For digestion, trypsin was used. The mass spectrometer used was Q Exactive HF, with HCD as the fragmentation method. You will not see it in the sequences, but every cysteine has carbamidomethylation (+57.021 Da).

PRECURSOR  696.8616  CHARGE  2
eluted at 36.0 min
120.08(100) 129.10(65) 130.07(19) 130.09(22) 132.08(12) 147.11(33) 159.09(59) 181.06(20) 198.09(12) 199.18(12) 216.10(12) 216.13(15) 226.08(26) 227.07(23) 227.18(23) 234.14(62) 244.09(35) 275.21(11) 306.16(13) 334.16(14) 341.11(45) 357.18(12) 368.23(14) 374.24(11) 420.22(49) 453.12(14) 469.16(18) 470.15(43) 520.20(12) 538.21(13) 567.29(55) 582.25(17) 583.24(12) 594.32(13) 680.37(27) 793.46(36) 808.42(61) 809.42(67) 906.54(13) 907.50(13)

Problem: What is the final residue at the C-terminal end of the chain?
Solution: Lysine (K).

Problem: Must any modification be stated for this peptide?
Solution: No modification to report.

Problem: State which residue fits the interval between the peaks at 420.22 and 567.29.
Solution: Gap: 147.07 | Match: phenylalanine (F) | Residue mass: 147.07

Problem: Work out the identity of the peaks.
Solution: 120.08 imm F | 129.10 y1-18 | 130.09 y1-17 | 147.11 y1 | 159.09 imm W | 199.18 IL-28 internal | 216.10 a2 | 216.13 y2-18 | 226.08 b2-18 | 227.07 b2-17 | 227.18 IL internal | 234.14 y2 | 244.09 b2 | 306.16 FW-28 internal | 334.16 FW internal | 341.11 b3-17 | 357.18 NEI internal | 374.24 LIF internal | 420.22 y3 | 469.16 b4-18 | 470.15 b4-17 | 567.29 y4 | 582.25 b5-18 | 583.24 b5-17 | 680.37 y5 | 793.46 y6 | 808.42 b7-18 | 906.54 y7

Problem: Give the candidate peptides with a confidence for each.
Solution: QDNEILIFWSK
Certainty: very strong, 99%

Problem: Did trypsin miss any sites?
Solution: No.

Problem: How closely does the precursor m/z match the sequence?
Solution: By calculation the m/z is 696.8615, which means an error of +0.1 ppm.

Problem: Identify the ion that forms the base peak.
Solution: The m/z 120.08 peak is imm F, meaning the immonium ion of phenylalanine.

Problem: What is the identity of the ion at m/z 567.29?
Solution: The peak at m/z 567.29 comes from y4, that is, the last 4 residues (FWSK), charge 1+.